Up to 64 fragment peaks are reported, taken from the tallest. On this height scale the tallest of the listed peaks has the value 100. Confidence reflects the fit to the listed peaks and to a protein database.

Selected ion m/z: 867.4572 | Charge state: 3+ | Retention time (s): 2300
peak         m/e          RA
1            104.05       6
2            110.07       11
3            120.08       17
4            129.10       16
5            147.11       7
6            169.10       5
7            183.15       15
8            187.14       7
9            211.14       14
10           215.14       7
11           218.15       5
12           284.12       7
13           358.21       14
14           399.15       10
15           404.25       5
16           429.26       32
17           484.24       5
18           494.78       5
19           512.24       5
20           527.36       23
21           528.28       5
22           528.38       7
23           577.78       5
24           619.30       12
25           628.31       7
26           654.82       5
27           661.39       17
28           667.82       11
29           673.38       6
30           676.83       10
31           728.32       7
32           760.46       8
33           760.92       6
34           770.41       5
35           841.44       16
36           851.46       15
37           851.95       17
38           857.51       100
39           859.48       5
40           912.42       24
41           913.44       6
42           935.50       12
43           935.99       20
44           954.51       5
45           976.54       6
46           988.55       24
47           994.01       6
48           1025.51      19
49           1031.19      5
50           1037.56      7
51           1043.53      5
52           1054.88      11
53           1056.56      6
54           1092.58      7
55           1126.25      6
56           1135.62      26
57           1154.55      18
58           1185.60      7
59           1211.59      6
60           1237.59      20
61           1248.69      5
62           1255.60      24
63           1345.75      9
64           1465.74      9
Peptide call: ATMVTDHGVIETPIFMPVGTVASVK (99%)
Mods: none
Elemental formula: C116H190N28O35S2
Theoretical neutral mass: 2599.3390 Da
Error: +4.1 ppm
Share of listed intensity explained: 65%
Bond coverage: 12 of 24
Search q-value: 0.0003
Protein match: Queuine tRNA-ribosyltransferase (tgt, F0RIA6)
Location: 17-41
Protein's organism: Cellulophaga lytica
Precursor neutral mass: 2599.350 Da
Termini: one end was not made by the enzyme
Order not fixed by the main ion series: A1-V9, G19-V21, A22-V24
Labelled peaks:
- 857.51: y9
- 429.26: y9^2
- 1135.62: y11
- 988.55: y10
- 912.42: b9
- 1255.60: b12
- 1237.59: b12-18
- 1025.51: b10
- 1154.55: b11
- 120.08: Imm-F
- 661.39: y7
- 129.10: y1-18
- 183.15: int. PI-28
- 358.21: int. PIF
- 211.14: int. PI
- 619.30: b12-18^2
- 110.07: Imm-H
- 667.82: b13-18^2
- 676.83: b13^2
- 1345.75: y13
- 1465.74: b14
- 760.46: y8
- 628.31: b12^2
- 147.11: y1
- 104.05: Imm-M
- 673.38: y13^2
- 404.25: y4
- 577.78: b11^2
- 1248.69: y12
- 494.78: y10^2

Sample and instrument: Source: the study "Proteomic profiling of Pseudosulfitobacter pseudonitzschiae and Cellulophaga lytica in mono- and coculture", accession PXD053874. The study covers Cellulophaga lytica and Pseudosulfitobacter pseudonitzschiae. Experimental condition: material: cells from agar colonies; medium: RMAR agar (1.2% agar). Enzymatic digestion was performed using trypsin. MS2 spectra: HCD, acquired on Orbitrap Exploris 480.